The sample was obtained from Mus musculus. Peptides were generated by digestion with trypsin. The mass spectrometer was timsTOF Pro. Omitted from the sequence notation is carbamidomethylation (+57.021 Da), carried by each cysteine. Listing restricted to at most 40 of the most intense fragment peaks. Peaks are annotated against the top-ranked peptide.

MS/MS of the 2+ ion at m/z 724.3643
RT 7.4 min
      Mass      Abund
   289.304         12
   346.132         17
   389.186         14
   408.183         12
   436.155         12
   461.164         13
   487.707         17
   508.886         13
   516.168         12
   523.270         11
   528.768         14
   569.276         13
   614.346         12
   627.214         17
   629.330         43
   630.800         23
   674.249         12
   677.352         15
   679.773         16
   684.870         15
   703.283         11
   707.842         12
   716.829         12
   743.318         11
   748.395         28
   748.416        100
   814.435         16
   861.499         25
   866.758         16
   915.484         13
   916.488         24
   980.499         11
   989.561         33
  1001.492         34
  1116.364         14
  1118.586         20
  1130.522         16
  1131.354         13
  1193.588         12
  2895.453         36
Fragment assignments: 748.42 [y8], 861.50 [y9], 989.56 [y10], 1118.59 [y11]
Best candidate: AEEEQLSSSVGLAK - good
Formula: C60H102N16O25; Precursor mass error: -4.2 ppm; Bond coverage: 4 of 13; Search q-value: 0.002; From protein: Rho GTPase-activating protein 29 (Arhgap29, Q8CGF1); Precursor neutral mass: 1446.714 Da; Residues the ladder does not order: A1-E3, S7-K14